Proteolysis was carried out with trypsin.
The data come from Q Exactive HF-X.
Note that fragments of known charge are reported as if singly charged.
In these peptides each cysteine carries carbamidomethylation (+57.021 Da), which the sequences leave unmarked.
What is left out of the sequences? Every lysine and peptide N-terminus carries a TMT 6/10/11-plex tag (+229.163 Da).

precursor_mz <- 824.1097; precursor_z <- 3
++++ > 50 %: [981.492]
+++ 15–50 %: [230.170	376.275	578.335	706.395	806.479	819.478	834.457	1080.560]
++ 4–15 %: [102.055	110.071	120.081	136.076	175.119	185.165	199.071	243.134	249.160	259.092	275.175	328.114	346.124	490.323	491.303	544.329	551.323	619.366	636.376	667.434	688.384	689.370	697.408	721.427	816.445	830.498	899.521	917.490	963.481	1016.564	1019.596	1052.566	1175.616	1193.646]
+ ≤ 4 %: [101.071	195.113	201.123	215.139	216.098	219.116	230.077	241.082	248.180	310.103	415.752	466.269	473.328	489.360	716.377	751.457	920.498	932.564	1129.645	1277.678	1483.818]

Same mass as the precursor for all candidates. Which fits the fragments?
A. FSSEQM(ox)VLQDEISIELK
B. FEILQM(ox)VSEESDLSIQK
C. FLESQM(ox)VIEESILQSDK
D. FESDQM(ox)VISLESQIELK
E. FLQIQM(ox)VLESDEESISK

Candidate C, FLESQM(ox)VIEESILQSDK. b and y ions matched in the spectrum: 2 for A, 6 for B, 14 for C, 2 for D and 2 for E.

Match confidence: 99%
Fragment ions: 376.275 [y_1], 491.303 [y_2], 578.335 [y_3], 819.478 [y_5], 932.564 [y_6], 1019.596 [y_7], 1277.678 [y_9], 490.323 [b_2], 619.366 [b_3], 706.395 [b_4], 834.457 [b_5], 981.492 [b_6], 1080.560 [b_7], 1193.646 [b_8], 689.370 [y_4-NH3], 688.384 [b_4-H2O], 816.445 [b_5-H2O], 917.490 [b_6-CH4SO], 963.481 [b_6-H2O], 1016.564 [b_7-CH4SO], 1129.645 [b_8-CH4SO], 1052.566 [a_7], 201.123 [internal-SI], 215.139 [internal-LE-CO], 216.098 [internal-SQ], 241.082 [internal-EE-H2O], 243.134 [internal-LE], 259.092 [internal-EE], 328.114 [internal-EES-H2O], 346.124 [internal-EES], 101.071 [Imm-Q], 102.055 [Imm-E], 120.081 [Imm-F], 230.170 [whole tag]